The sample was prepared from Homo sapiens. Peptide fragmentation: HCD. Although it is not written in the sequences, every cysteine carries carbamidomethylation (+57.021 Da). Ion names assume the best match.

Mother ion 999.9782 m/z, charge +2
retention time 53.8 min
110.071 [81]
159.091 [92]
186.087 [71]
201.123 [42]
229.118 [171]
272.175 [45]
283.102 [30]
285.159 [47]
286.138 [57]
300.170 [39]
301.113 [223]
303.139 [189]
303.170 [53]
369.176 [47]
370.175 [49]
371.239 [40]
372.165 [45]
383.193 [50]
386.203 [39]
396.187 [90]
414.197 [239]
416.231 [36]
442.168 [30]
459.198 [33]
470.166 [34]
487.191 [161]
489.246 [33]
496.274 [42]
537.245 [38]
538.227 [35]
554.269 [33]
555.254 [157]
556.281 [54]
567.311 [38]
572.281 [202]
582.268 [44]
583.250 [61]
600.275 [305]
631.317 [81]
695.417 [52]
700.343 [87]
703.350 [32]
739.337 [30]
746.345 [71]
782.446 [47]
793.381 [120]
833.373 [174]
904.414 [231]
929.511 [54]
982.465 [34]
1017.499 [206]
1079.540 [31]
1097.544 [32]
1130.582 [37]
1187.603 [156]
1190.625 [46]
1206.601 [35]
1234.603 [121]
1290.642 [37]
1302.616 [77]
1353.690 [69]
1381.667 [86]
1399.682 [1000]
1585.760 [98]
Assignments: immonium H (110.07); immonium W (159.09); internal-GQ (186.09); a2 (201.12); b2 (229.12); b3 (286.14); internal-DGQ (301.11); internal-GQW (372.17); internal-PDGL (383.19); a4 (386.20); b4-H2O (396.19); b4 (414.20); y3 (416.23); internal-DGQW (487.19); internal-PDGLL (496.27); internal-PDGLLA (567.31); a5 (572.28); b5-H2O (582.27); b5-NH3 (583.25); b5 (600.28); y5 (631.32); y13²⁺ (700.34); y6 (746.35); y14²⁺ (793.38); y7 (833.37); y8 (904.41); b9 (982.47); y9 (1017.50); y10 (1130.58); y11 (1187.60); y12 (1302.62); y13-H2O (1381.67); y13 (1399.68); y14 (1585.76)
Proposed peptides:
* LDGQWPDGLLASDNTLHF (almost certain)
Mods: none; Formula: C90H131N23O29; Precursor error: -3.2 ppm; Source protein: Nectin-3 (NECTIN3, Q9NQS3); Residues: 307-324; Protein's organism: Homo sapiens; Order not shown by the fragments: L1-D2, N14-T15, L16-F18